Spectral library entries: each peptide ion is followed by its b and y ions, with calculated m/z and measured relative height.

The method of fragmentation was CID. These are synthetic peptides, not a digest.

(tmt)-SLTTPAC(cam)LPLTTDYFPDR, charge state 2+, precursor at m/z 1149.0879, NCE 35
mass:387.1987, I:0.08, annotation:y3;
mass:430.2863, I:0.12, annotation:b2;
mass:531.3340, I:0.24, annotation:b3;
mass:534.2671, I:0.06, annotation:y4;
mass:632.3817, I:0.40, annotation:b4;
mass:697.3304, I:0.68, annotation:y5;
mass:729.4344, I:0.01, annotation:b5;
mass:800.4716, I:0.10, annotation:b6;
mass:812.3574, I:0.05, annotation:y6;
mass:833.4007, I:0.04, annotation:y14^2+;
mass:883.9246, I:0.02, annotation:y15^2+;
mass:913.4050, I:0.07, annotation:y7;
mass:960.5022, I:0.21, annotation:b7;
mass:990.9904, I:0.02, annotation:y17^2+;
mass:1014.4527, I:0.08, annotation:y8;
mass:1073.5863, I:0.41, annotation:b8;
mass:1127.5367, I:0.20, annotation:y9;
mass:1170.6390, I:0.02, annotation:b9;
mass:1224.5895, I:0.63, annotation:y10;
mass:1283.7230, I:0.08, annotation:b10;
mass:1337.6736, I:0.09, annotation:y11;
mass:1384.7708, I:0.05, annotation:b11;
mass:1485.8185, I:0.01, annotation:b12;
mass:1497.7042, I:0.08, annotation:y12;
mass:1568.7413, I:0.05, annotation:y13;
mass:1600.8453, I:0.47, annotation:b13;
mass:1665.7941, I:1.00, annotation:y14;
mass:1763.9087, I:0.07, annotation:b14;
mass:1766.8418, I:0.16, annotation:y15;
mass:1867.8895, I:0.15, annotation:y16;
mass:1910.9772, I:0.08, annotation:b15;
mass:1980.9735, I:0.05, annotation:y17

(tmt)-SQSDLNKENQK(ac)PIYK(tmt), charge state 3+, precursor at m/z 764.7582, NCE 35
mass:375.2416, I:0.07, annotation:y4^2+;
mass:376.2757, I:0.13, annotation:y1;
mass:460.2943, I:0.05, annotation:y5^2+;
mass:501.7745, I:0.01, annotation:b7^2+;
mass:524.3236, I:0.03, annotation:y6^2+;
mass:532.2928, I:0.01, annotation:b3;
mass:539.3391, I:0.12, annotation:y2;
mass:566.2958, I:0.02, annotation:b8^2+;
mass:581.3451, I:0.03, annotation:y7^2+;
mass:623.3173, I:0.04, annotation:b9^2+;
mass:645.8664, I:0.03, annotation:y8^2+;
mass:647.3198, I:0.04, annotation:b4;
mass:652.4232, I:0.03, annotation:y3;
mass:687.3466, I:0.11, annotation:b10^2+;
mass:709.9139, I:0.04, annotation:y9^2+;
mass:749.4759, I:1.00, annotation:y4;
mass:772.3993, I:0.06, annotation:b11^2+;
mass:820.9257, I:0.02, annotation:b12^2+;
mass:823.4774, I:0.02, annotation:y11^2+;
mass:874.4468, I:0.02, annotation:b6;
mass:877.4677, I:0.08, annotation:b13^2+;
mass:880.9908, I:0.02, annotation:y12^2+;
mass:919.5814, I:0.10, annotation:y5;
mass:958.9994, I:0.06, annotation:b14^2+;
mass:988.5361, I:0.01, annotation:y14^2+;
mass:1002.5417, I:0.04, annotation:b7;
mass:1047.6400, I:0.02, annotation:y6;
mass:1131.5844, I:0.03, annotation:b8;
mass:1245.6273, I:0.02, annotation:b9;
mass:1373.6858, I:0.07, annotation:b10;
mass:1543.7914, I:0.02, annotation:b11

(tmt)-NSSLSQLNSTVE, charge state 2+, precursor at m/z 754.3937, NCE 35
mass:549.2515, I:0.12, annotation:y5;
mass:631.3613, I:1.00, annotation:b4;
mass:662.3356, I:0.38, annotation:y6;
mass:718.3933, I:0.25, annotation:b5;
mass:846.4518, I:0.38, annotation:b6;
mass:877.4261, I:0.38, annotation:y8;
mass:959.5359, I:0.50, annotation:b7;
mass:1073.5789, I:0.25, annotation:b8;
mass:1160.6108, I:0.12, annotation:b9;
mass:1164.5742, I:0.12, annotation:y11;
mass:1261.6586, I:0.25, annotation:b10

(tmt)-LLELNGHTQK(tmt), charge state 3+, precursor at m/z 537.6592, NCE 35
mass:303.1946, I:0.03, annotation:y3^2+;
mass:343.2543, I:0.08, annotation:b1;
mass:371.7241, I:0.14, annotation:y4^2+;
mass:376.2757, I:0.36, annotation:y1;
mass:400.2348, I:0.08, annotation:y5^2+;
mass:456.3383, I:0.08, annotation:b2;
mass:457.2563, I:0.06, annotation:y6^2+;
mass:503.7978, I:0.28, annotation:b7^2+;
mass:504.3343, I:1.00, annotation:y2;
mass:513.7983, I:0.14, annotation:y7^2+;
mass:554.3217, I:0.33, annotation:b8^2+;
mass:585.3809, I:0.36, annotation:b3;
mass:605.3820, I:0.97, annotation:y3;
mass:618.3509, I:0.17, annotation:b9^2+;
mass:634.8616, I:0.06, annotation:y9^2+;
mass:698.4650, I:0.17, annotation:b4;
mass:742.4409, I:0.03, annotation:y4;
mass:812.5079, I:0.25, annotation:b5;
mass:869.5294, I:0.50, annotation:b6